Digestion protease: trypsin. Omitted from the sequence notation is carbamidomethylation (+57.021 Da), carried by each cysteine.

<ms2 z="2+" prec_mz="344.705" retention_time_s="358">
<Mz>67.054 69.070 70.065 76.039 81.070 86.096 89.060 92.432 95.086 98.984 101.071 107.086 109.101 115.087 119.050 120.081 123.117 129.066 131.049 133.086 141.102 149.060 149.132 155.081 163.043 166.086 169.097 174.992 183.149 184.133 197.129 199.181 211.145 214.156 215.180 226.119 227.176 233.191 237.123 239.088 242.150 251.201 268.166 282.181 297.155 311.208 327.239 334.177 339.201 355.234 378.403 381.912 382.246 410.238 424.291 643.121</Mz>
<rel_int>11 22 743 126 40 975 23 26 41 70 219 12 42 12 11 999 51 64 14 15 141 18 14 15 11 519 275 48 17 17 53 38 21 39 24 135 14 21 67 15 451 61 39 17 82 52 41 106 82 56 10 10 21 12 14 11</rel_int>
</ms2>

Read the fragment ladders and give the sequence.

For precursor m/z 344.705 and charge 2+: neutral mass 687.395 Da.

Here is the y series, read from the C-terminus and starting from water plus a proton (19.018):
y1 166.086: +147.068 = F
y2 237.123: +71.037 = A
y3 334.177: +97.054 = P
What is left from the last y ion to MH+: 354.23 = unidentified residues

Take a proton (1.007) as the start and read the b series from the N-terminus:
b(n) 129.066: +128.059 = maybe Q, or A + G; order not shown
b(n) 242.150: +113.084 = L/I
b(n) 355.234: +113.084 = L/I
MH+ minus water minus the last b ion: 315.16 = unidentified residues

Partial sequence: <128.059>LLPAF. I and L are not distinguished.

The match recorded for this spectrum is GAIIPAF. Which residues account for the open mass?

- GA: calculated 128.059, observed 128.059
Whole peptide: calculated 687.396 Da, measured 687.395.

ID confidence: fairly confident, 90%
What each peak is: 70.065 -> Imm-P | 86.096 -> Imm-L/I | 101.071 -> a2 | 120.081 -> Imm-F | 129.066 -> b2 | 141.102 -> int PA-CO | 166.086 -> y1 | 169.097 -> int PA | 183.149 -> int IP-CO | 199.181 -> int II-CO | 211.145 -> int IP | 214.156 -> a3 | 227.176 -> int II | 237.123 -> y2 | 242.150 -> b3 | 282.181 -> int IPA | 327.239 -> a4 | 334.177 -> y3 | 355.234 -> b4